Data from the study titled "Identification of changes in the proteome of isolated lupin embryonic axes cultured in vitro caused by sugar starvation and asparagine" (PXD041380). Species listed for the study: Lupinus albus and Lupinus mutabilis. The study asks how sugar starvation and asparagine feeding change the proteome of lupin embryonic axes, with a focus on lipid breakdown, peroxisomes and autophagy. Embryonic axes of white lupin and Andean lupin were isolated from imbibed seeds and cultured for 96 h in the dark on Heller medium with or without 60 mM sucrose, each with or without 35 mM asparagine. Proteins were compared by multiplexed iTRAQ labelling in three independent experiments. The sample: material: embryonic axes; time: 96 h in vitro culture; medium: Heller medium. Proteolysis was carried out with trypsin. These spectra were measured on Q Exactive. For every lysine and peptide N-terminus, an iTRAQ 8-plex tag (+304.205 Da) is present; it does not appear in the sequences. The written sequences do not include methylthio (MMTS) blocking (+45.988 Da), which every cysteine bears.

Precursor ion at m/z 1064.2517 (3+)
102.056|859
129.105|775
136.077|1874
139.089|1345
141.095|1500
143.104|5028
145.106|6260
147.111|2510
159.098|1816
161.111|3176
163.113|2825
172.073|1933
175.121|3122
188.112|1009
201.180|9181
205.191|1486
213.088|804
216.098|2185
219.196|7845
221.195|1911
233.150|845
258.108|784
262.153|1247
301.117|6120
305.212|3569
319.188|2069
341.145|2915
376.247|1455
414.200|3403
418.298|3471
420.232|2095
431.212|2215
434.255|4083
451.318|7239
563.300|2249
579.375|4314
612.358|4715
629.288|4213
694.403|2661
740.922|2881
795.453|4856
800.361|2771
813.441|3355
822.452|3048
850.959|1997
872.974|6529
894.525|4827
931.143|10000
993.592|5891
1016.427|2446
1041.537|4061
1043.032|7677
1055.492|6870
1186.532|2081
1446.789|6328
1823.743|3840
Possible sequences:
  LKEEN[+0.9840]GISYTPDQIVVTN[+0.9840]GAK	95%
Mods: deamidation on N5 and deamidation on N18
Formula: C120[13C]21H232N33[15N]3O46
Calculated mass: 3189.7537 Da
Matched intensity: 39%
Bond coverage: 12 of 20
Residues the ladder does not order: K2-N5, G6-S8, P11-Q13, G19-A20
What each peak is:
102.056: immonium E
136.077: immonium Y
305.212: cleaved tag
341.145: int. PDQ
418.298: b1
451.318: y1
579.375: y3
612.358: b5(2+)
694.403: y4
740.922: b8(2+)
795.453: y5
813.441: b9-H2O(2+)
822.452: b9(2+)
872.974: b10(2+)
894.525: y6
993.592: y7
1043.032: b13(2+)
1446.789: y11